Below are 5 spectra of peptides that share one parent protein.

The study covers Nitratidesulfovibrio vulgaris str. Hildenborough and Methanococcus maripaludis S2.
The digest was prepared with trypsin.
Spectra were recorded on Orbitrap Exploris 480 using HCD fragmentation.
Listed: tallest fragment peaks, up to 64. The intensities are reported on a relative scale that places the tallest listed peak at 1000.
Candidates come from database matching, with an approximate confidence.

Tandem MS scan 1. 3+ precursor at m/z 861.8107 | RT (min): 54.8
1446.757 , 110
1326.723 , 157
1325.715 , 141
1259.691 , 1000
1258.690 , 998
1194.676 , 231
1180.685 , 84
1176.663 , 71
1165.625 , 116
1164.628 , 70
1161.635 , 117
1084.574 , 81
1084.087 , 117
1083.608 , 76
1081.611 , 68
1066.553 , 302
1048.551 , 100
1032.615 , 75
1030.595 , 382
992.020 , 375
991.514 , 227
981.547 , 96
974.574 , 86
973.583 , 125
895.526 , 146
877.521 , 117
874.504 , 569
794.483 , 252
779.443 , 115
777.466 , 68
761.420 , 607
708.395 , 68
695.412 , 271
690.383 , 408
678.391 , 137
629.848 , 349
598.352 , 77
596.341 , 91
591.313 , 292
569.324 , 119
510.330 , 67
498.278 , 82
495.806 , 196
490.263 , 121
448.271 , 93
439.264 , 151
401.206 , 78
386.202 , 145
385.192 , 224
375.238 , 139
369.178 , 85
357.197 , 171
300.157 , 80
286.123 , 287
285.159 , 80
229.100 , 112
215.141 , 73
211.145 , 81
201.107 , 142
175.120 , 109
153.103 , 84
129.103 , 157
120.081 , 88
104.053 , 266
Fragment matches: 104.053 is immonium M, 175.120 is y1, 201.107 is int(MP-CO), 211.145 is int(PL), 215.141 is int(TL), 229.100 is int(MP), 285.159 is b3, 286.123 is int(GMP), 300.157 is int(LEG), 369.178 is b4-NH3, 375.238 is y3, 385.192 is int(PMGV), 386.202 is b4, 401.206 is int(TLEG), 490.263 is y4, 498.278 is int(PMGVL), 510.330 is int(PLVVT), 591.313 is y5, 596.341 is b6, 629.848 is y12^2+, 678.391 is b7-NH3, 690.383 is y6, 695.412 is b7, 761.420 is y7, 794.483 is b8, 874.504 is y8, 877.521 is b9-H2O, 895.526 is b9, 973.583 is y9, 1030.595 is y10, 1161.635 is y11, 1176.663 is b12-H2O, 1194.676 is b12, 1258.690 is y12, 1259.691 is y12 13C, 1325.715 is b13, 1326.723 is b13 13C, 1446.757 is y14
Sequence: QGVTPLVVTLEGMPMGVLAVTDTVR
Confidence: 99%
Other possibilities: none

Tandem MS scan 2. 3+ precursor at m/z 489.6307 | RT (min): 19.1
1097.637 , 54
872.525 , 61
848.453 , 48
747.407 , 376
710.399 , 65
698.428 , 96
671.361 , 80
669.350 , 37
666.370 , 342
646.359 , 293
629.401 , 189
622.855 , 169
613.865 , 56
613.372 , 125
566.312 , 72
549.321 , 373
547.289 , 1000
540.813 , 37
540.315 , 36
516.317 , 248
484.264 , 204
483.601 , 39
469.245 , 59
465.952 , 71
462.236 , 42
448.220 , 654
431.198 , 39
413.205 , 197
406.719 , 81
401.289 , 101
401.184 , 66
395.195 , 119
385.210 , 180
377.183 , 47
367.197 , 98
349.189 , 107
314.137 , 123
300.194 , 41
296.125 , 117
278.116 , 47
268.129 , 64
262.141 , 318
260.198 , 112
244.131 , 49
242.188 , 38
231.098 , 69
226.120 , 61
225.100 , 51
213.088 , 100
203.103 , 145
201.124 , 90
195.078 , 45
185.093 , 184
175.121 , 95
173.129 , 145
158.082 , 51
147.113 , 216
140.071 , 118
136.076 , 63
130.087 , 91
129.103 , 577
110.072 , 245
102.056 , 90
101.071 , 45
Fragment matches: 101.071 is a2, 175.121 is y1, 401.289 is y3, 465.952 is y12^3+, 516.317 is y4, 540.315 is y9-H2O^2+, 540.813 is y9-NH3^2+, 549.321 is y9^2+, 613.372 is y10^2+, 629.401 is y5, 698.428 is y12^2+, 872.525 is y7, 1097.637 is y9
Sequence: AGLKPQDKLDIIR
Confidence: 99%
Other possibilities: none
Probable second peptide in the scan: ETTVVWDK (2+), giving 147.113 is y1, 231.098 is b2, 262.141 is y2, 448.220 is y3, 547.289 is y4, 646.359 is y5, 747.407 is y6, 848.453 is y7

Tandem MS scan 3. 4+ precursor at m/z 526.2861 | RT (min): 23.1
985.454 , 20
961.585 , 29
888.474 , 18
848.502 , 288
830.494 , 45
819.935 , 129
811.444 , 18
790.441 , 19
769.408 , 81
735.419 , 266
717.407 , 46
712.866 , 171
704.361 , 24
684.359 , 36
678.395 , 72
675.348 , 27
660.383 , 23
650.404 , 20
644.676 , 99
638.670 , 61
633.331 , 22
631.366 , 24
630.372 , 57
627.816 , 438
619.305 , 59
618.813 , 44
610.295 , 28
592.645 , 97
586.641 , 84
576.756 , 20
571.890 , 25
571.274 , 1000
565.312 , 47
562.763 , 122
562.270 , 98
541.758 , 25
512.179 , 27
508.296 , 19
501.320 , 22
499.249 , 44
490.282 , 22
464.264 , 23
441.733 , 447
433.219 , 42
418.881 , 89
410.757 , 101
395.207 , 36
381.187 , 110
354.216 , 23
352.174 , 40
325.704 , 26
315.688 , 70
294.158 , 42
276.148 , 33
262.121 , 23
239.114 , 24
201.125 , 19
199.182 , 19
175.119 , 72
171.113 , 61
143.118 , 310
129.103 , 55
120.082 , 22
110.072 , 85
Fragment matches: 110.072 is immonium H, 143.118 is a2, 171.113 is b2, 175.119 is y1, 201.125 is int(LS), 239.114 is int(HT), 294.158 is int(GVH), 315.688 is y5^2+, 352.174 is y9^3+, 381.187 is y10^3+, 395.207 is int(GVHT), 418.881 is y11^3+, 433.219 is y7-NH3^2+, 441.733 is y7^2+, 464.264 is b5, 499.249 is y8^2+, 562.270 is y10-H2O^2+, 562.763 is y10-NH3^2+, 565.312 is b6, 571.274 is y10^2+, 592.645 is y16^3+, 618.813 is y11-H2O^2+, 619.305 is y11-NH3^2+, 627.816 is y11^2+, 630.372 is y5, 644.676 is y18^3+, 650.404 is a7, 660.383 is b7-H2O, 675.348 is y12-H2O^2+, 678.395 is b7, 684.359 is y12^2+, 704.361 is y13-NH3^2+, 712.866 is y13^2+, 717.407 is b8-H2O, 735.419 is b8, 769.408 is y14^2+, 819.935 is y15^2+, 830.494 is b9-H2O, 848.502 is b9, 888.474 is y16^2+, 961.585 is b10
Sequence: GLGVHTLGILSGDHDEAVRR
Confidence: 99%
Other possibilities: none

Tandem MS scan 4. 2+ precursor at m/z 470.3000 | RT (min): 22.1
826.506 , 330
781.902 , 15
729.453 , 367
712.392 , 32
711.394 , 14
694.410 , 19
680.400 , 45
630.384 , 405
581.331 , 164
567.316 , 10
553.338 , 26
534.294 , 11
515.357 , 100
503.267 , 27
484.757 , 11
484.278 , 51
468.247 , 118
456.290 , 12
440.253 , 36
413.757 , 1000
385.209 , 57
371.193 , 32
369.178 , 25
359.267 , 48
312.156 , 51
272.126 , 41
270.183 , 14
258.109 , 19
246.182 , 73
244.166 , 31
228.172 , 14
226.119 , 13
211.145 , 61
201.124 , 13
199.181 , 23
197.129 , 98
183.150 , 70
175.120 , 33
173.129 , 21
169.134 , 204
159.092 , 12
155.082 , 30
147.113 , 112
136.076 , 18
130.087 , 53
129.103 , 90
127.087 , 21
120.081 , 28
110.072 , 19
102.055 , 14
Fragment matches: 129.103 is y1-H2O, 130.087 is y1-NH3, 147.113 is y1, 169.134 is int(PV-CO), 183.150 is a2, 197.129 is int(PV), 211.145 is b2, 228.172 is y2-H2O, 246.182 is y2, 270.183 is int(GVI), 272.126 is int(VDG), 312.156 is int(PVD), 359.267 is y3, 369.178 is int(PVDG), 371.193 is int(VDGV), 385.209 is int(DGVI), 413.757 is y8^2+, 468.247 is int(PVDGV), 515.357 is y5, 553.338 is a6, 581.331 is b6, 630.384 is y6, 694.410 is b7, 729.453 is y7, 826.506 is y8
Sequence: IPVDGVIVK
Confidence: 99%
Other possibilities: none

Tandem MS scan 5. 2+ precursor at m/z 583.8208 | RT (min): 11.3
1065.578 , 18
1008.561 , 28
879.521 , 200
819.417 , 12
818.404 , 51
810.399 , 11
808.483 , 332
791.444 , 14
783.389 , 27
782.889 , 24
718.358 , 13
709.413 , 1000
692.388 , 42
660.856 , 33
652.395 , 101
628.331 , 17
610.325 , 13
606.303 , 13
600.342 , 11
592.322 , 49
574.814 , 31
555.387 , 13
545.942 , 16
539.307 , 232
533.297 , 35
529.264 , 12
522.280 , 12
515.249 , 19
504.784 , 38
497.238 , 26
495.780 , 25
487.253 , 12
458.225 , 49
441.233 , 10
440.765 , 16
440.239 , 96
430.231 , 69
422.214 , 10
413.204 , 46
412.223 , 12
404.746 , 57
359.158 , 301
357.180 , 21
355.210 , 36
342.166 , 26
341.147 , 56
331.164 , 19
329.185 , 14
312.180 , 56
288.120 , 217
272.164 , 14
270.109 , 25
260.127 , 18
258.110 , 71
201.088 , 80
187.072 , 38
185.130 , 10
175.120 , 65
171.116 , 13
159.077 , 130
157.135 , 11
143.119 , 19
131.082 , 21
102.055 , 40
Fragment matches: 102.055 is immonium E, 131.082 is a2, 159.077 is b2, 175.120 is y1, 187.072 is int(GE), 201.088 is int(EA), 258.110 is int(GEA), 260.127 is a3, 270.109 is b3-H2O, 288.120 is b3, 312.180 is y2, 331.164 is a4, 341.147 is b4-H2O, 355.210 is y6^2+, 357.180 is int(GEAV), 359.158 is b4, 404.746 is y7^2+, 430.231 is a5, 440.239 is y3, 458.225 is b5, 487.253 is a6, 495.780 is y9-H2O^2+, 497.238 is b6-H2O, 504.784 is y9^2+, 515.249 is b6, 522.280 is y4-NH3, 533.297 is y10^2+, 539.307 is y4, 574.814 is prec-H2O^2+, 600.342 is a7, 610.325 is b7-H2O, 628.331 is b7, 652.395 is y5, 692.388 is y6-NH3, 709.413 is y6, 808.483 is y7, 879.521 is y8, 1008.561 is y9, 1065.578 is y10
Sequence: TGEAVGIVQHR
Confidence: 99%
Other possibilities: none

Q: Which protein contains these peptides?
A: P-type Zn(2+) transporter (DVU_2800, Q727Q5, Nitratidesulfovibrio vulgaris).

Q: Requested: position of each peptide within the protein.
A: IPVDGVIVK (163-171), QGVTPLVVTLEGMPMGVLAVTDTVR (428-452), GLGVHTLGILSGDHDEAVRR (464-483), TGEAVGIVQHR (484-494), AGLKPQDKLDIIR (495-507).

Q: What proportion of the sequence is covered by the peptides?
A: 78 of 633 residues, which is 12%.